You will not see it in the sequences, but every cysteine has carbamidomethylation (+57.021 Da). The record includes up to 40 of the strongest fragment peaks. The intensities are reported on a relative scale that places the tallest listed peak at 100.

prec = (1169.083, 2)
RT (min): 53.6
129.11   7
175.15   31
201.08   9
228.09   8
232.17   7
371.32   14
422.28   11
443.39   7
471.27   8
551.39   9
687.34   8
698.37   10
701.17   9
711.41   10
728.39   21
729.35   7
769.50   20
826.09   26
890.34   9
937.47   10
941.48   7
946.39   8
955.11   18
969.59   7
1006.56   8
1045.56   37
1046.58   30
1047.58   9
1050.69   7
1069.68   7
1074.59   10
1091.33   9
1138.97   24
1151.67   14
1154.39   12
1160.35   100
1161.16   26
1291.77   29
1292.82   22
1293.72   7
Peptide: SLVEEELHHLSGYDNSRPVR
Posterior probability: 99%
Modified residues: none
Molecular formula: C100H157N31O34
Matched intensity: 55%
Bond coverage: 11 of 19
From protein: Trehalase (MSMEG_4535, A0R0W9)
Position in protein: 377-396
Neutral mass: 2336.151 Da
Residues the ladder does not order: S1-L2, V3-E4, L10-G12, Y13-D14, N15-R17, P18-V19
Fragment assignments:
| m/z | ion |
|---|---|
| 175.15 | y1 |
| 371.32 | y3 |
| 728.39 | y6 |
| 1006.56 | y8 |
| 701.17 | y12^2+ |
| 769.50 | y13^2+ |
| 826.09 | y14^2+ |
| 890.34 | y15^2+ |
| 955.11 | y16^2+ |
| 201.08 | b2 |
| 687.34 | b6 |
| 937.47 | b8 |
| 1074.59 | b9 |
| 711.41 | y6-NH3 |
| 1045.56 | y9-H2O |
| 1160.35 | prec-H2O^2+ |
| 729.35 | y6 isotope |

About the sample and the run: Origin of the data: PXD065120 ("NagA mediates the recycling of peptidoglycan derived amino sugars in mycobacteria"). The specimen is from Mycolicibacterium smegmatis. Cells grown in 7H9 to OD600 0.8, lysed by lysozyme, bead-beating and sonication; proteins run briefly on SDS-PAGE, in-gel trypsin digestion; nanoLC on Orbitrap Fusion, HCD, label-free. Sample details: material: whole cells; medium: Middlebrook 7H9; time: mid-exponential phase (OD600 0.8); genotype: wild type. Proteolysis: trypsin. Instrument: Orbitrap Fusion. Fragment tolerance: 0.5 m/z.